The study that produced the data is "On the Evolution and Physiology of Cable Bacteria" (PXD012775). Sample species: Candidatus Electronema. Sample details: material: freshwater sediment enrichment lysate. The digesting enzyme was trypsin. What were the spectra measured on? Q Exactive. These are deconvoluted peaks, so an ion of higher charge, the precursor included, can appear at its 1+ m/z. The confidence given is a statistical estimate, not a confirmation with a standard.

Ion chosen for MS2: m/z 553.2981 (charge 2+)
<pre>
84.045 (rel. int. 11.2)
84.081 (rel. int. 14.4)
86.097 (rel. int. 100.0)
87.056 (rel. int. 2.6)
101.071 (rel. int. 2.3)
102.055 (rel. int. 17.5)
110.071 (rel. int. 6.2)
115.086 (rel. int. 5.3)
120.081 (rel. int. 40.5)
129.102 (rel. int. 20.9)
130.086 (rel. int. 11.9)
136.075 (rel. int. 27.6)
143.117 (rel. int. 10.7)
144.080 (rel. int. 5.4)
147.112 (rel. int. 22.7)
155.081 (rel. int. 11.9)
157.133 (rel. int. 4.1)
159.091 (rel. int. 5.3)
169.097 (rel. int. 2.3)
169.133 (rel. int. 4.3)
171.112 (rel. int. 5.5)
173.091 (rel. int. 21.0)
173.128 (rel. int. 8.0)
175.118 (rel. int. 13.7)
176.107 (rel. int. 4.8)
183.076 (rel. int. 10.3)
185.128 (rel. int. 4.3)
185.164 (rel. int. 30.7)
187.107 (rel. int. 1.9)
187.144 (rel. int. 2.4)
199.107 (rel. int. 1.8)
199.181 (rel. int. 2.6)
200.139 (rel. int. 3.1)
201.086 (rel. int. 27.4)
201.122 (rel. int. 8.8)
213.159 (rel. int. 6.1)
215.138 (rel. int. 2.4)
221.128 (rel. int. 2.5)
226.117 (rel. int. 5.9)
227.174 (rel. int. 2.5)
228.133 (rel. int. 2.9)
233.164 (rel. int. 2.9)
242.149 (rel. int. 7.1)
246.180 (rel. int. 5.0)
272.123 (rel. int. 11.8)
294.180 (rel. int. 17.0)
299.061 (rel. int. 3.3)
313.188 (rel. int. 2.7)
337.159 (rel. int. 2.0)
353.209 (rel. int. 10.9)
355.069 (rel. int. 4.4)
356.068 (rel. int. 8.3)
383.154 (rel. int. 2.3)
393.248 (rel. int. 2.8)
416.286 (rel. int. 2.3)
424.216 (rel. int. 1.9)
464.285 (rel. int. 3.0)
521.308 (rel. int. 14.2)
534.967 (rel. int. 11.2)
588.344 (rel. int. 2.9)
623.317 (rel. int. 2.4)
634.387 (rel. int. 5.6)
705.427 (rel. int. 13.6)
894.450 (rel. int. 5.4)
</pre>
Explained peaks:
* 147.11 = y_1
* 294.18 = y_2
* 393.25 = y_3
* 464.29 = y_4
* 521.31 = y_5
* 634.39 = y_6
* 705.43 = y_7
* 201.09 = b_2
* 272.12 = b_3
* 129.10 = y_1-H2O
* 130.09 = y_1-NH3
* 183.08 = b_2-H2O
* 383.15 = b_4-H2O
* 102.06 = a_1
* 173.09 = a_2
* 143.12 = internal LG-CO
* 157.13 = internal AL-CO
* 171.11 = internal LG
* 185.13 = internal AL
* 228.13 = internal GAV
* 242.15 = internal ALG
* 313.19 = internal ALGA
* 84.05 = Imm-E-H2O
* 84.08 = Imm-K-NH3
* 86.10 = Imm-L/I
* 120.08 = Imm-F
Possible sequences:
- EAAEALGAVFK - 99%
Chemical formula: C50H80N12O16
Calculated monoisotopic mass: 1104.5815 Da
Error: +0.1 ppm
Protein: NADPH-dependent glutamate synthase beta chain (CDV28_1097, A0A521G2E4)
Order taken from the database: E1-A2